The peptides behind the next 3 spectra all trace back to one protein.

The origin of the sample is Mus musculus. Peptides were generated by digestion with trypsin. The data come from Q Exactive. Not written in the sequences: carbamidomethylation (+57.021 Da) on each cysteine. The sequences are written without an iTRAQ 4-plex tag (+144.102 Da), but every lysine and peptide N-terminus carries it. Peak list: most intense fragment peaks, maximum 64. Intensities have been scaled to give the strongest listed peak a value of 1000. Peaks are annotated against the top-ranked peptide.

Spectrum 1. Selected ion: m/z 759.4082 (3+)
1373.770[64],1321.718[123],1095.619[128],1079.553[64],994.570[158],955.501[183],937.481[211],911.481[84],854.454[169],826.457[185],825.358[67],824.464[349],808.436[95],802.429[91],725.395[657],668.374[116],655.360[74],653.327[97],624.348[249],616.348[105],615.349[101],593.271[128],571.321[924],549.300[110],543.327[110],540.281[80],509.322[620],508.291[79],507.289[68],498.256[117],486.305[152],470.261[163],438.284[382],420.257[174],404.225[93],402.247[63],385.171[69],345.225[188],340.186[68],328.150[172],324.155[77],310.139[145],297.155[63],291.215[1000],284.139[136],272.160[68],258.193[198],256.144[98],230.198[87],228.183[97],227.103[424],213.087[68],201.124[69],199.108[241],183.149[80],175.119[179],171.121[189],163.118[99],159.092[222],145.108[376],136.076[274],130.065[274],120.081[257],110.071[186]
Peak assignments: 291.215: y1 +K | 438.284: y2 +F | 509.322: y3 +A | 624.348: y4 +D | 725.395: y5 +T | 824.464: y6 +V | 994.570: y8 +GL | 1095.619: y9 +T | 1321.718: y11 +PE | 258.193: b1 +L | 345.225: b2 +S | 571.321: b4 +PE | 668.374: b5 +P | 854.454: b6 +W | 955.501: b7 +T | 404.225: y6-NH3 2+ | 230.198: a1 | 543.327: a4 | 826.457: a6 | 199.108: internal-TP | 201.124: internal-VT | 227.103: internal-PE | 256.144: internal-PW-CO | 272.160: internal-TGL | 284.139: internal-PW | 310.139: internal-TPE-H2O | 324.155: internal-PEP | 328.150: internal-TPE | 385.171: internal-PETG | 498.256: internal-PETGL | 120.081: imm. F | 159.092: imm. W | 145.108: cleaved tag
Proposed peptide: LSPEPWTPETGLVTDAFK
Estimated probability: 99%
Not ruled out: none

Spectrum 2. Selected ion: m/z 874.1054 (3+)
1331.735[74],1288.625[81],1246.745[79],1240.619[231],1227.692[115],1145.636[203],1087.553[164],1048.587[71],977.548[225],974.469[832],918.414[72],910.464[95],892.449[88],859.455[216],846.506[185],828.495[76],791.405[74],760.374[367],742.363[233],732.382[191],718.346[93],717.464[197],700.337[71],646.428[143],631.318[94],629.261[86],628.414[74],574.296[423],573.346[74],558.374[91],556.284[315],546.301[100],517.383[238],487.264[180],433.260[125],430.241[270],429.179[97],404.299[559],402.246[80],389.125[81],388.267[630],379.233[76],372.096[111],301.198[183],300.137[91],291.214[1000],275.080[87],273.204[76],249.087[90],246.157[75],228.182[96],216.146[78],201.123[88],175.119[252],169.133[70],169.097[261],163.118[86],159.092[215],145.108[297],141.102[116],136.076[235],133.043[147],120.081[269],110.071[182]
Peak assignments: 291.214: y1 +K | 404.299: y2 +L | 517.383: y3 +I | 646.428: y4 +E | 717.464: y5 +A | 846.506: y6 +E | 977.548: y7 +M | 1048.587: y8 +A | 1145.636: y9 +P | 301.198: b2 +GV | 430.241: b3 +E | 487.264: b4 +G | 574.296: b5 +S | 760.374: b6 +W | 974.469: b8 +VD | 1087.553: b9 +I | 628.414: y4-H2O | 828.495: y6-H2O | 556.284: b5-H2O | 742.363: b6-H2O | 273.204: a2 | 402.246: a3 | 546.301: a5 | 732.382: a6 | 141.102: internal-PA-CO | 169.097: internal-PA | 275.080: internal-CN | 300.137: internal-PAM | 389.125: internal-CNN | 429.179: internal-PAME | 629.261: internal-PAMEAE | 133.043: imm. C(cam) | 159.092: imm. W | 145.108: cleaved tag
Proposed peptide: GVEGSWVDICNNPAMEAEILK
Estimated probability: 99%
Not ruled out: none

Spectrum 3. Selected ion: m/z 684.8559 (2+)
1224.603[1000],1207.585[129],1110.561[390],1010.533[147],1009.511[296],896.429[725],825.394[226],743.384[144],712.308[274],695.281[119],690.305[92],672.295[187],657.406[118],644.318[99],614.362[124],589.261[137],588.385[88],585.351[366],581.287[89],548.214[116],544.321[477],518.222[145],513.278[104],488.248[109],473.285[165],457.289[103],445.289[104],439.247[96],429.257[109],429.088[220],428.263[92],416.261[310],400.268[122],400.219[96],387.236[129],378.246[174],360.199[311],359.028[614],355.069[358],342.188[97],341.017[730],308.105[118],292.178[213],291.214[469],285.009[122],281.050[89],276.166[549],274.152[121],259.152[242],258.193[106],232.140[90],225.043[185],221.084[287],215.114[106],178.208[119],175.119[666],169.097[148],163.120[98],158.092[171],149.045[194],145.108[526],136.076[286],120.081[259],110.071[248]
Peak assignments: 175.119: y1 +R | 276.166: y2 +T | 712.308: y5 +FCE | 825.394: y6 +I | 896.429: y7 +A | 1009.511: y8 +I | 1110.561: y9 +T | 259.152: b1 +N | 360.199: b2 +T | 473.285: b3 +I | 544.321: b4 +A | 657.406: b5 +I | 158.092: y1-NH3 | 548.214: y4-NH3 | 695.281: y5-NH3 | 342.188: b2-H2O | 445.289: a3 | 120.081: imm. F | 145.108: cleaved tag
Proposed peptide: NTIAIFCETR
Estimated probability: 99%
Not ruled out: none

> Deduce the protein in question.
Long-chain-fatty-acid--CoA ligase 4 (Acsl4, Q9QUJ7).

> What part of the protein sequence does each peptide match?
NTIAIFCETR (151-160), GVEGSWVDICNNPAMEAEILK (631-651), LSPEPWTPETGLVTDAFK (673-690).

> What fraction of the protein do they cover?
49 of 711 amino acid residues (7%).